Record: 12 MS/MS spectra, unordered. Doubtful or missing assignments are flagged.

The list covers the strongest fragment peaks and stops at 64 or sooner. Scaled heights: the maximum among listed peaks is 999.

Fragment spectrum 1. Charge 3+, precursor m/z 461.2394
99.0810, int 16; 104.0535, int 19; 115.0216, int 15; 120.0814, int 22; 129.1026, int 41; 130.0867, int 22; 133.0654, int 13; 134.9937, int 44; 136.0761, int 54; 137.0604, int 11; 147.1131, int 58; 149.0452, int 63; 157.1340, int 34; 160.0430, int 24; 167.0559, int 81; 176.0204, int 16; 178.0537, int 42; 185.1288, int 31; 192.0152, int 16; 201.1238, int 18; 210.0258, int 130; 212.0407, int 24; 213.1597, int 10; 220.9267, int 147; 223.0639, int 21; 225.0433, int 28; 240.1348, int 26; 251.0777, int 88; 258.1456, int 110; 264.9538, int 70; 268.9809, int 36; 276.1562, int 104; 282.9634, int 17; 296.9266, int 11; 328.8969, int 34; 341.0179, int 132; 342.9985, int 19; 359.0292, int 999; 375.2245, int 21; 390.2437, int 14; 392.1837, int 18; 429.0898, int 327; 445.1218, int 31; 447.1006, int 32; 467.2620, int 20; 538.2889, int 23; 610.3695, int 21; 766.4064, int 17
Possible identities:
- EKNIMDLYVEK (strong)
Explained intensity: 16%
Bond coverage: 6 of 10
Protein match: Isoform 2 of Interleukin-36 beta (IL36B, Q9NZH7-2)
Stretches of unproven order: E1-K2, N3-M5, D6-L7
Annotation: 104.05 imm. M, 129.10 y1-H2O, 130.09 y1-NH3, 136.08 imm. Y, 147.11 y1, 240.13 b2-H2O, 258.15 b2, 276.16 y2, 375.22 y3, 467.26 b4-H2O, 538.29 y4, 766.41 y6

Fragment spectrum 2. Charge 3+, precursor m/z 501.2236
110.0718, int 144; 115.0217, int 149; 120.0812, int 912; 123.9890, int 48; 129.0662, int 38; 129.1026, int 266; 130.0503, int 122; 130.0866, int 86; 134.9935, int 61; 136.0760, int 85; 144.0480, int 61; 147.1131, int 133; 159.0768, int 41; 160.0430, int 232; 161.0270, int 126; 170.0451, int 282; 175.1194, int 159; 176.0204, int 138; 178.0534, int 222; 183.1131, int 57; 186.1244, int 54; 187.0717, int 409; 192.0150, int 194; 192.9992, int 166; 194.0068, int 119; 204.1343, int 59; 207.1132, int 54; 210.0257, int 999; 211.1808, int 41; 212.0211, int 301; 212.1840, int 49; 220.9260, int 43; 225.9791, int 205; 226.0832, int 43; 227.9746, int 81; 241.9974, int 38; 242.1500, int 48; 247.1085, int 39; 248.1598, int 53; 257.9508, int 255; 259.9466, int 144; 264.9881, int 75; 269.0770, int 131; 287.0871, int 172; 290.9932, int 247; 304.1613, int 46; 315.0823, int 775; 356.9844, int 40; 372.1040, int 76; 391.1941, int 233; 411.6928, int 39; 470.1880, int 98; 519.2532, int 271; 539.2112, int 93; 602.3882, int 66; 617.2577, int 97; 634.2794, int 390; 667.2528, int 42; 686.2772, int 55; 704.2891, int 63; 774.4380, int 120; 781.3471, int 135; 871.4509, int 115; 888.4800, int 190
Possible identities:
- QDKDFSFDQSER (very strong)
Explained intensity: 24%
Bond coverage: 6 of 11
Protein match: Repetin (RPTN, Q6XPR3)
Stretches of unproven order: Q1-F5, F7-D8
Annotation: 120.08 imm. F, 175.12 y1, 226.08 b2-H2O, 304.16 y2, 391.19 y3, 470.19 b4-NH3, 519.25 y4, 617.26 b5-NH3, 634.28 b5, 704.29 b6-NH3, 781.35 y6

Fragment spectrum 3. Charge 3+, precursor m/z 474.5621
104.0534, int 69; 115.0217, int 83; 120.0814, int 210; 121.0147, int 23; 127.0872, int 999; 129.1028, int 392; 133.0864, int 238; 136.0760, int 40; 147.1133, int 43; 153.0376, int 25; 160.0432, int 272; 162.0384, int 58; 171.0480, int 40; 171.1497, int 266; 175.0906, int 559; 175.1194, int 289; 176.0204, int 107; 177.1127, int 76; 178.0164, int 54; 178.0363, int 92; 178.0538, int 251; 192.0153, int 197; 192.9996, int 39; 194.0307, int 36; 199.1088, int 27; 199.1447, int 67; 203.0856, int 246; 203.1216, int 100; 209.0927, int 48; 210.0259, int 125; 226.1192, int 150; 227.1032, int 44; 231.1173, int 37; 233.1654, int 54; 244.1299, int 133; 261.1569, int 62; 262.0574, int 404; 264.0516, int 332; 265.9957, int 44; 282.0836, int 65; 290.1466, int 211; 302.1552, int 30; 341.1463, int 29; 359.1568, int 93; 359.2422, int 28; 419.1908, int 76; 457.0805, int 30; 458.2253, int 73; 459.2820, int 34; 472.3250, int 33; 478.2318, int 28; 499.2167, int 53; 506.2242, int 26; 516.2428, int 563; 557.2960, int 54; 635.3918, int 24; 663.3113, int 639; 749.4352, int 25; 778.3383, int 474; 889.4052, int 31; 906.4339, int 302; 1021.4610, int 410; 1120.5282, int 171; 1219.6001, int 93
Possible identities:
- AMVVDKDFPEDR (very strong)
Explained intensity: 48%
Bond coverage: 9 of 11
Stretches of unproven order: A1-M2, D5-K6
Annotation: 104.05 imm. M, 120.08 imm. F, 171.15 VV-CO internal, 175.09 a2, 175.12 y1, 199.11 PE-CO internal, 199.14 VV internal, 203.09 b2, 203.12 MV-CO internal, 209.09 PE-H2O internal, 227.10 PE internal, 231.12 MV internal, 244.13 DK internal, 290.15 y2, 302.16 b3, 359.16 DKD internal, 419.19 y3, 458.23 VDKD internal, 499.22 y4-NH3, 506.22 DKDF internal, 663.31 y5, 778.34 y6, 906.43 b8, 1021.46 y8, 1120.53 y9, 1219.60 y10

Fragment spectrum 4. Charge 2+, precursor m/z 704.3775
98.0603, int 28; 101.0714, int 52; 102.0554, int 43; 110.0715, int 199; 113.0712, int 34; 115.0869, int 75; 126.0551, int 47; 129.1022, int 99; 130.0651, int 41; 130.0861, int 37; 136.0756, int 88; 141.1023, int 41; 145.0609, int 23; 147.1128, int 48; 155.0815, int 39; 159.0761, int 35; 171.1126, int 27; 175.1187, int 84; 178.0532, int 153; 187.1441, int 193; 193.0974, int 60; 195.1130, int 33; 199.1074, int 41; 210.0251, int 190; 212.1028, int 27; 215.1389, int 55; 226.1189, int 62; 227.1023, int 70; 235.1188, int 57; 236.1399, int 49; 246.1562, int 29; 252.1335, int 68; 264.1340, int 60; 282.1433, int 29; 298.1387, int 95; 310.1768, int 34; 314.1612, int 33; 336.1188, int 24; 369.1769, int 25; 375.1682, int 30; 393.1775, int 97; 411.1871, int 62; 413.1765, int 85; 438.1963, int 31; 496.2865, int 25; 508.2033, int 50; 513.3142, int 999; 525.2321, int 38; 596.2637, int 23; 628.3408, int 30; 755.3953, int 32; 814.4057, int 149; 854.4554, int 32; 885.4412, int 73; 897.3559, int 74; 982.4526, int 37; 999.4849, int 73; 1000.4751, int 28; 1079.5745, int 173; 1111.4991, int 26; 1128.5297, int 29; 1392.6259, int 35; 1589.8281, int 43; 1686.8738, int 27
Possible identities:
- TINPQVSKTEYK (strong)
Explained intensity: 19%
Bond coverage: 6 of 11
Protein match: Mammaglobin-A (SCGB2A2, Q13296)
Stretches of unproven order: T1-I2, P4-Q5, S7-E10
Annotation: 101.07 imm. Q, 102.06 imm. E, 129.10 y1-H2O, 130.09 y1-NH3, 136.08 imm. Y, 147.11 y1, 187.14 a2, 215.14 b2, 310.18 y2, 755.40 y6, 854.46 y7, 1079.57 y9

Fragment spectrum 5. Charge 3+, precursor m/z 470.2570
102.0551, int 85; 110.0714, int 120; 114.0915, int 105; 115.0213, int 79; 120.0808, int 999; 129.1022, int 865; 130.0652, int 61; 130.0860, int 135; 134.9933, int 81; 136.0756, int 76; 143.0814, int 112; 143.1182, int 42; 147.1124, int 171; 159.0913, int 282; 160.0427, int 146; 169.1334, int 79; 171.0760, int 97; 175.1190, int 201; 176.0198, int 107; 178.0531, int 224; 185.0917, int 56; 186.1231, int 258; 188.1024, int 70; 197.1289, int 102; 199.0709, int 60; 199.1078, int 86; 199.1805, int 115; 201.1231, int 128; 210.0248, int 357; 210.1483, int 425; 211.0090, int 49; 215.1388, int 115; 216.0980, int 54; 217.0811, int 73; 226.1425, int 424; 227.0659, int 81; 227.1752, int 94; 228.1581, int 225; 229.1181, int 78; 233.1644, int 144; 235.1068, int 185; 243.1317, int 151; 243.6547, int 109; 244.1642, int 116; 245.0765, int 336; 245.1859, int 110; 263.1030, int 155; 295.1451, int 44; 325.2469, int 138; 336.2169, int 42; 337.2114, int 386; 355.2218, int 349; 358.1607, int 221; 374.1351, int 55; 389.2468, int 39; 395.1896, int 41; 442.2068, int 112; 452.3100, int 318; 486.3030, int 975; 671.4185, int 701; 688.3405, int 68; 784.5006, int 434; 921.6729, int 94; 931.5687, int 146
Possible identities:
- NTDFFIGKPTLR (very strong)
Explained intensity: 33%
Bond coverage: 7 of 11
Protein match: Alpha-1,6-mannosylglycoprotein 6-beta-N-acetylglucosaminyltransferase A (MGAT5, Q09328)
Stretches of unproven order: N1-T2, D3-F4, G7-K8, T10-L11
Annotation: 120.08 imm. F, 175.12 y1, 186.12 y3-H2O^2, 188.10 a2, 199.07 b2-NH3, 216.10 b2, 243.65 y4^2, 336.22 y6^2, 389.25 y3, 486.30 y4, 671.42 y6, 784.50 y7, 931.57 y8

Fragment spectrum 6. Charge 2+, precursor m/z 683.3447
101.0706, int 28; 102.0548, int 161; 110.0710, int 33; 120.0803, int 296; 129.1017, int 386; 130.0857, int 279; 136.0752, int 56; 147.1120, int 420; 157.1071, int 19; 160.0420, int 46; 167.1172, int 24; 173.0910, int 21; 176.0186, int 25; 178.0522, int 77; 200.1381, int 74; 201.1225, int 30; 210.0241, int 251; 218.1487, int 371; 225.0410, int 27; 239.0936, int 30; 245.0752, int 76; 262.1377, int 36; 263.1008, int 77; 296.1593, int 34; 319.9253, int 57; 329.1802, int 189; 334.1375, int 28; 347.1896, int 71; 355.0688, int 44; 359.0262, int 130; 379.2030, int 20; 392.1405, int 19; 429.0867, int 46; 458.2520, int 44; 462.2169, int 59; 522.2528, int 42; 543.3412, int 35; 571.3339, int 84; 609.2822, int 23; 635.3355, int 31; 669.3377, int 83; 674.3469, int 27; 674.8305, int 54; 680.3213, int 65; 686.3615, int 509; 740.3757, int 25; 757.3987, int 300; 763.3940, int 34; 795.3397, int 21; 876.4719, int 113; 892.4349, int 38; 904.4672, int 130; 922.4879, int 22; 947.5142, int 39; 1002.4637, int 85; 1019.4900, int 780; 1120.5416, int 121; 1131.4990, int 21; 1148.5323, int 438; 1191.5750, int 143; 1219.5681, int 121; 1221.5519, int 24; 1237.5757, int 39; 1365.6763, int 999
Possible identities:
- RLGMIDAFDEAK (very strong)
Explained intensity: 84%
Bond coverage: 8 of 11
Protein match: Serpin B8 (SERPINB8, P50452)
Stretches of unproven order: R1-M4
Annotation: 102.05 imm. E, 120.08 imm. F, 129.10 y1-H2O, 130.09 y1-NH3, 147.11 y1, 200.14 y2-H2O, 201.12 y2-NH3, 218.15 y2, 245.08 DE internal, 263.10 FD internal, 329.18 y3-H2O, 334.14 DAF internal, 347.19 y3, 379.20 b7^2, 392.14 FDE internal, 458.25 b4, 462.22 y4, 543.34 a5, 571.33 b5, 609.28 y5, 669.34 b6-NH3, 674.83 parent-NH3^2, 680.32 y6, 686.36 b6, 740.38 b7-NH3, 757.40 b7, 795.34 y7, 876.47 a8, 904.47 b8, 1002.46 b9-NH3, 1019.49 b9, 1120.54 a10, 1131.50 b10-NH3, 1148.53 b10, 1191.58 y11-H2O, 1219.57 b11, 1365.68 parent

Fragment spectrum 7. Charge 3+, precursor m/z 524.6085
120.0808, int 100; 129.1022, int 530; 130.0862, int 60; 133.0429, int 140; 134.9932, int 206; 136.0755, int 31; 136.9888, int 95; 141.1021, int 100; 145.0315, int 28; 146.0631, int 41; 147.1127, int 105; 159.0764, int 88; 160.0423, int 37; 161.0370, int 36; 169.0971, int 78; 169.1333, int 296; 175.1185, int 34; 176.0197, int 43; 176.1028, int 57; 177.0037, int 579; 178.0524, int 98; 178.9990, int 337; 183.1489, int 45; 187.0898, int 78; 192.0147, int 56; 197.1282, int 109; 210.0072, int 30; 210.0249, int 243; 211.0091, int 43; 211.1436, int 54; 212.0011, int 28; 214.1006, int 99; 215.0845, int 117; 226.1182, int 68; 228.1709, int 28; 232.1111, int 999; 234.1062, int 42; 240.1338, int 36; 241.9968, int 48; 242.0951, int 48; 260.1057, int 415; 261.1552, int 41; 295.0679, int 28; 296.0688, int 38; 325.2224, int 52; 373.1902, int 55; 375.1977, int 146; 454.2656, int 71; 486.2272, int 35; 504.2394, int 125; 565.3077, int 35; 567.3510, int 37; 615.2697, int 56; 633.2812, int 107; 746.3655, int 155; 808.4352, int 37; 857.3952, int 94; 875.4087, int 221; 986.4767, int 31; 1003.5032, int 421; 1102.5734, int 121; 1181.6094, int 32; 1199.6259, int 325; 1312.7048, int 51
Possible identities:
- C[Carbamidomethyl]VIPVKELEEGGNK (very strong)
Explained intensity: 63%
Bond coverage: 11 of 13
Protein match: WAP four-disulfide core domain protein 12 (WFDC12, Q8WWY7)
Stretches of unproven order: C1-V2
Annotation: 129.10 y1-H2O, 130.09 y1-NH3, 133.04 a1, 147.11 y1, 169.13 PV-CO internal, 183.15 IP-CO internal, 197.13 PV internal, 211.14 IP internal, 228.17 VK internal, 232.11 a2, 242.10 b2-H2O, 260.11 b2, 261.16 y2, 325.22 PVK internal, 373.19 b3, 375.20 y4, 454.27 PVKE internal, 486.23 y5-H2O, 504.24 y5, 567.35 PVKEL internal, 615.27 y6-H2O, 633.28 y6, 746.37 y7, 808.44 b7-H2O, 857.40 y8-H2O, 875.41 y8, 986.48 y9-NH3, 1003.50 y9, 1102.57 y10, 1181.61 y11-H2O, 1199.63 y11, 1312.70 y12

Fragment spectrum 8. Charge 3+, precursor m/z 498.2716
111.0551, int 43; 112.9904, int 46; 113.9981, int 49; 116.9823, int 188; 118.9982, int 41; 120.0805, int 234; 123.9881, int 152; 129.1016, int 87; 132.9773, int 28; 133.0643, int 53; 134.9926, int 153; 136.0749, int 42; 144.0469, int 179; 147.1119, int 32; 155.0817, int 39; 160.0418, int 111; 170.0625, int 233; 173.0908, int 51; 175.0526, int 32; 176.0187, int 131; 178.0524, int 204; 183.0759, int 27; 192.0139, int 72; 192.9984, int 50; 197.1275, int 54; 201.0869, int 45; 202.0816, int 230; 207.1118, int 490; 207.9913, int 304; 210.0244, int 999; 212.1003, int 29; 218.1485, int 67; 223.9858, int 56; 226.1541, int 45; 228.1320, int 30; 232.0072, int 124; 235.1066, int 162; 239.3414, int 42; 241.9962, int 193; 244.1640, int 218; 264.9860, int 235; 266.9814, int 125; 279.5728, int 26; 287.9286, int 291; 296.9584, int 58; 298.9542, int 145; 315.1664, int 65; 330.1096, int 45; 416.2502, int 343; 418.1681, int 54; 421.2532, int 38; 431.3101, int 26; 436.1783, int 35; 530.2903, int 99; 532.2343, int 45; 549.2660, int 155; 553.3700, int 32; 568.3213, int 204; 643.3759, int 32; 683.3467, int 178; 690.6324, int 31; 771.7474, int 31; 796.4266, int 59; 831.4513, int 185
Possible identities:
- SFSNIISTLNPTAK (very strong)
Explained intensity: 26%
Bond coverage: 9 of 13
Protein match: Glutaminyl-peptide cyclotransferase (QPCT, Q16769)
Stretches of unproven order: S1-F2, S3-N4, S7-T8, P11-T12
Annotation: 120.08 imm. F, 129.10 y1-H2O, 147.11 y1, 207.11 a2, 218.15 y2, 235.11 b2, 315.17 SNI internal, 416.25 y4, 418.17 b4-H2O, 436.18 b4, 530.29 y5, 532.23 b5-NH3, 549.27 b5, 643.38 y6, 831.45 y8

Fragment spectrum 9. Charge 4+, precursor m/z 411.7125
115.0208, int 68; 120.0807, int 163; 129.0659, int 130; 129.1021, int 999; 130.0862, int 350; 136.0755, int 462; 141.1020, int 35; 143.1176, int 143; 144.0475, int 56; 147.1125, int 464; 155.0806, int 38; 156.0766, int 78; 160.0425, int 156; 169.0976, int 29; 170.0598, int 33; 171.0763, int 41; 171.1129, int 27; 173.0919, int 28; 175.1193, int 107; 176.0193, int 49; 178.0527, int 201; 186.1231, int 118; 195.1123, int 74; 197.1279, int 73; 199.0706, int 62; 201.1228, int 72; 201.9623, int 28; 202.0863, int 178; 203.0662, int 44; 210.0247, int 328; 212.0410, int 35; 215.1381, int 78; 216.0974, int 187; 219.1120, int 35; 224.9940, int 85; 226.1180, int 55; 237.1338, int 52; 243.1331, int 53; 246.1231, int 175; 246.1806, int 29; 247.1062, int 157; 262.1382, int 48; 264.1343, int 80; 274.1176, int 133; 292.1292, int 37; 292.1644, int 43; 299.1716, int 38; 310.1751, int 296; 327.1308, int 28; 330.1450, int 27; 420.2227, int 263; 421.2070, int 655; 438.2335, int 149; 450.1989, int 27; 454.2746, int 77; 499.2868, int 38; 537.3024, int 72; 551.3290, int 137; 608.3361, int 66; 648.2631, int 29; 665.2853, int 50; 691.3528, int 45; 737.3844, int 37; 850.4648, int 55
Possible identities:
- TNETYGKLEAVQYK (very strong)
Explained intensity: 53%
Bond coverage: 8 of 13
Protein match: Cystatin-A (CSTA, P01040)
Stretches of unproven order: T1-N2, E3-K7
Annotation: 129.10 y1-H2O, 130.09 y1-NH3, 136.08 imm. Y, 147.11 y1, 199.07 b2-NH3, 216.10 b2, 292.16 y2-H2O, 299.17 AVQ internal, 310.18 y2, 327.13 b3-H2O, 420.22 y3-H2O, 421.21 y3-NH3, 438.23 y3, 537.30 y4, 608.34 y5, 648.26 b6-H2O, 737.38 y6, 850.46 y7

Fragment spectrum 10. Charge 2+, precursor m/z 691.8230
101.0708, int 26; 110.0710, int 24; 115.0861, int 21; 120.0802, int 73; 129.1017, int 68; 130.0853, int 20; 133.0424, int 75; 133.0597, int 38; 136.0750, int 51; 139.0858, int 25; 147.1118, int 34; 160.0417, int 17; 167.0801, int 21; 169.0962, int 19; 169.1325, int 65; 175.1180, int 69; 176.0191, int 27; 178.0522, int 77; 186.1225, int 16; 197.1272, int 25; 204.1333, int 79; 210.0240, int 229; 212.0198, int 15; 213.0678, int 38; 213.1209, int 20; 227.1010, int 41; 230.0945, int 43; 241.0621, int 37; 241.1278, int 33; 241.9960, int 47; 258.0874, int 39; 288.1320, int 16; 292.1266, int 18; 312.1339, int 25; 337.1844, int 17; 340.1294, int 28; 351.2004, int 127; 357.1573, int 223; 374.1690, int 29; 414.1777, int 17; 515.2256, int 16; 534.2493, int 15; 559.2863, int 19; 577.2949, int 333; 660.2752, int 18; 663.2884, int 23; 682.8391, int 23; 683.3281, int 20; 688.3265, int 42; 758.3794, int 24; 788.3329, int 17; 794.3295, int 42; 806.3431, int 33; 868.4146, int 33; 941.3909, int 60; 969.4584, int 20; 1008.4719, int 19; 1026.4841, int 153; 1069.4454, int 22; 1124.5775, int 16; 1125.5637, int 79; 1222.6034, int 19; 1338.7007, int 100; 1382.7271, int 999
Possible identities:
- C[Carbamidomethyl]PVGTYQPEFGK (very strong)
Explained intensity: 40%
Bond coverage: 9 of 11
Protein match: Signal peptide, CUB and EGF-like domain-containing protein 2 (SCUBE2, Q9NQ36)
Stretches of unproven order: Y6-Q7, P8-E9
Annotation: 101.07 imm. Q, 120.08 imm. F, 129.10 y1-H2O, 130.09 y1-NH3, 133.04 a1, 136.08 imm. Y, 147.11 y1, 186.12 y2-H2O, 204.13 y2, 230.09 a2, 258.09 b2, 351.20 y3, 357.16 b3, 374.17 PEF internal, 414.18 b4, 515.23 b5, 559.29 y5-H2O, 577.29 y5, 660.28 b6-H2O, 688.33 y6-NH3, 788.33 b7-H2O, 806.34 b7, 868.41 y7, 969.46 y8, 1008.47 y9-H2O, 1026.48 y9, 1222.60 y11

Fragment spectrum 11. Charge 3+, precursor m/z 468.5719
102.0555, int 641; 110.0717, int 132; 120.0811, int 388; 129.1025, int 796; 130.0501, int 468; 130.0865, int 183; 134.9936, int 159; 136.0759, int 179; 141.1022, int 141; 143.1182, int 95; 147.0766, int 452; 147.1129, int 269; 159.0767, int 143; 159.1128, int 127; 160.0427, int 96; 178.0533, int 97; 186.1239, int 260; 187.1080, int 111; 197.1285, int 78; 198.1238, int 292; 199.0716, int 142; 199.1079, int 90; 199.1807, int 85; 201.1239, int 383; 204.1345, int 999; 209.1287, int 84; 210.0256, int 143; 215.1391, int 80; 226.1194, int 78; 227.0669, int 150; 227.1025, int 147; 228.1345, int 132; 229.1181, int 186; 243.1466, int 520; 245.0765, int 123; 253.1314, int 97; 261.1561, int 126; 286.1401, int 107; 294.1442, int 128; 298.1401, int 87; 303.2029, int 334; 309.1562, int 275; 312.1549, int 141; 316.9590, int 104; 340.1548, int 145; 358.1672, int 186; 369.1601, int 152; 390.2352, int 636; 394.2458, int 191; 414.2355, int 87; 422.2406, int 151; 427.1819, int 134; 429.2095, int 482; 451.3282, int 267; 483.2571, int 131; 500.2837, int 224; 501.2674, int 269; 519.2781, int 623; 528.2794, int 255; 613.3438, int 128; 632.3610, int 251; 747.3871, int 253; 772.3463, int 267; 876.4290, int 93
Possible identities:
- TPM[Oxidation]ITPDLESGVK (moderate)
- TPM[Oxidation]ITPDLESVGK (very weak)
These differ by one swap of neighbours.
Annotation under the best match: 102.06 imm. E, 129.10 y1-H2O, 130.09 y1-NH3, 147.11 y1, 187.11 y4-NH3^2, 199.11 b2, 303.20 y3, 390.24 y4, 501.27 y5-H2O, 519.28 y5, 632.36 y6, 747.39 y7

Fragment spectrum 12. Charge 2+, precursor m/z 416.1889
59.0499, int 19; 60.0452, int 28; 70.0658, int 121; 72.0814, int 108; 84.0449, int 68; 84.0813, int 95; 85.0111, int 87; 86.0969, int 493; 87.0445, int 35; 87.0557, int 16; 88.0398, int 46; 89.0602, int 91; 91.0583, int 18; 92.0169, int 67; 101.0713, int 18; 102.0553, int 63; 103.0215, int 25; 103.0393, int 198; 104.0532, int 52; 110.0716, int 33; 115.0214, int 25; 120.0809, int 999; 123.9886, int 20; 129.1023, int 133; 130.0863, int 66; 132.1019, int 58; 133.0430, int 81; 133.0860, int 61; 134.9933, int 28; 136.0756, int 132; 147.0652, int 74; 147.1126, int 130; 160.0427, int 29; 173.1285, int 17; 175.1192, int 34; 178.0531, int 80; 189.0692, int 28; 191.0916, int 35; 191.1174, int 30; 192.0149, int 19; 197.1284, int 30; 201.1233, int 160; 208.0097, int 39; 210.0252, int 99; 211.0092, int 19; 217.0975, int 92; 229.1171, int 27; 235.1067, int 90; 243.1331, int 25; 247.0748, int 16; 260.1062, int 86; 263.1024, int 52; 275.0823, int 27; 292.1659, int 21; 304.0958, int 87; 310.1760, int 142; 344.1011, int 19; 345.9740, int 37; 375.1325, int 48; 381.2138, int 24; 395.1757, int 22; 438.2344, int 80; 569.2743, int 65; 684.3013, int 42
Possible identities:
- FDMGAYK (very strong)
Explained intensity: 47%
Bond coverage: 6 of 6
Protein match: Interleukin-1 alpha (IL1A, P01583)
Stretches of unproven order: none
Annotation: 84.08 imm. K-NH3, 88.04 imm. D, 104.05 imm. M, 120.08 imm. F, 129.10 y1-H2O, 130.09 y1-NH3, 136.08 imm. Y, 147.11 y1, 235.11 a2, 260.11 MGA internal, 263.10 b2, 292.17 y2-H2O, 304.10 DMG internal, 310.18 y2, 375.13 DMGA internal, 381.21 y3, 438.23 y4, 569.27 y5, 684.30 y6

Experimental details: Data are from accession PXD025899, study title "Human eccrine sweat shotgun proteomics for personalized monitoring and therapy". Organism of origin: Homo sapiens. The enzyme used for digestion was trypsin. Mass spectrometer: Q Exactive Plus. Multiply charged fragments may be listed at their singly charged m/z, since the data were charge-deconvoluted.